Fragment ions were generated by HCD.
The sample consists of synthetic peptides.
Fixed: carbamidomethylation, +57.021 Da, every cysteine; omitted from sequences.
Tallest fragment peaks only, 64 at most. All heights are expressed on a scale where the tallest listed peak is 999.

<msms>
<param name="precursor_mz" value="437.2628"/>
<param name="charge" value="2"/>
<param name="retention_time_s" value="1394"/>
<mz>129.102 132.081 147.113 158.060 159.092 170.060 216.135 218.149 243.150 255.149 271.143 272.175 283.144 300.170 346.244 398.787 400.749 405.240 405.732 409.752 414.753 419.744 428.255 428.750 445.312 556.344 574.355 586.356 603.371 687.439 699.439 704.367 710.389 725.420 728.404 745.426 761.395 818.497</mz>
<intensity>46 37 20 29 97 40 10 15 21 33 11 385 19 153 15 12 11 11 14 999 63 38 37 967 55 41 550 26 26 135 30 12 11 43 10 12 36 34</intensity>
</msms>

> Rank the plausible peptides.
WIEVKAK (secure)

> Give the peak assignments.
428.750 p-NH3++
574.355 y5+
272.175 a2+
300.170 b2+
687.439 y6+
159.092 Imm-W
445.312 y4+
129.102 y1-H2O+
556.344 y5-H2O+
428.255 p-H2O++
147.113 y1+
218.149 y2+
346.244 y3+
710.389 b6-NH3+

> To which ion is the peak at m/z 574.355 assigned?
The ion observed at m/z 574.355 is y5+. It represents the last 5 residues (EVKAK), charge 1+.

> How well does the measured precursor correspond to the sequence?
Error -1.1 ppm vs. calculated m/z 437.2633.

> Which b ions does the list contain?
b2.